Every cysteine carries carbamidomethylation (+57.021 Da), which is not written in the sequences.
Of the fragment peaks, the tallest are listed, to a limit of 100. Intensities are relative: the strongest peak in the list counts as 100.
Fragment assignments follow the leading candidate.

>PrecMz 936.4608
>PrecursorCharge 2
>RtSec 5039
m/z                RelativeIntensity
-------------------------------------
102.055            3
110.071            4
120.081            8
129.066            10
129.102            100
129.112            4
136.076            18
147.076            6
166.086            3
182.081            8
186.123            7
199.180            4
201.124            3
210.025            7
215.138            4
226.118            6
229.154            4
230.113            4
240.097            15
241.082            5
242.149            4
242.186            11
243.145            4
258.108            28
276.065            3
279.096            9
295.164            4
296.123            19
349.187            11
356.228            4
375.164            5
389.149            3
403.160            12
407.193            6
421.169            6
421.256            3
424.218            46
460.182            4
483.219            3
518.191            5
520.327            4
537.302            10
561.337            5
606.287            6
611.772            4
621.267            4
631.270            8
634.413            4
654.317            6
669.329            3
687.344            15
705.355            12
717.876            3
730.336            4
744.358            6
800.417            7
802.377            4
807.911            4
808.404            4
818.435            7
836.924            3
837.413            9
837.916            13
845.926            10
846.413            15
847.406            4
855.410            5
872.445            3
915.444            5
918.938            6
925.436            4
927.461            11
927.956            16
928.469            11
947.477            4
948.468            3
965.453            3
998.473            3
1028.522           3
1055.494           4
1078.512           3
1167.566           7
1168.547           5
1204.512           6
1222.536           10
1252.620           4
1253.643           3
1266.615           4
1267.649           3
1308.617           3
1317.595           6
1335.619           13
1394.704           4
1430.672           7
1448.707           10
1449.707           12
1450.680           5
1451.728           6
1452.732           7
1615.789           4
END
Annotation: y(1) = 182.08, y(2) = 296.12, y(3) = 424.22, y(4) = 537.30, y(7) = 925.44, y(9) = 1167.57, y(13)(2+) = 807.91, b(2) = 258.11, b(3) = 421.17, b(5) = 606.29, b(6) = 705.36, b(7) = 818.44, b(8) = 947.48, b(10) = 1222.54, b(10)(2+) = 611.77, b(11) = 1335.62, b(12) = 1448.71, b(14)(2+) = 845.93, y(2)-NH3 = 279.10, y(3)-NH3 = 407.19, b(2)-H2O = 240.10, b(2)-NH3 = 241.08, b(3)-H2O = 403.16, b(4)-H2O = 460.18, b(6)-H2O = 687.34, b(7)-H2O = 800.42, b(10)-H2O = 1204.51, b(11)-H2O = 1317.60, b(14)-H2O(2+) = 836.92, b(14)-NH3(2+) = 837.41, a(1) = 102.06, a(2) = 230.11, precursor-H2O(2+) = 927.46, precursor-NH3(2+) = 927.96, GK internal = 186.12, IK internal = 242.19, KN internal = 243.15, CD internal = 276.07, YGK internal = 349.19, IKN internal = 356.23, CDI internal = 389.15, LECD internal = 518.19, Imm-Y = 136.08, b(14)-NH3(2+) iso1 = 837.92, b(12) iso1 = 1449.71
Best match: EQYGKVLECDIIKNY [very high, 99%]
Chemical formula: C83H130N20O27S
Mass error: -3.4 ppm
Backbone bonds with an ion: 11 of 14
Precursor neutral mass: 1870.907 Da

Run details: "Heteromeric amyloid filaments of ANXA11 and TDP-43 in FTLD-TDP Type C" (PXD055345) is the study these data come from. The sample was sourced from Homo sapiens. Recorded for this sample: material: prefrontal cortex, sarkosyl-insoluble filament extract; clinical group: FTLD-TDP type C; extract: sarkosyl-insoluble, chymotrypsin digest; fraction: 4. Proteolysis was carried out with chymotrypsin. Mass spectrometer Q Exactive Plus, fragmentation HCD.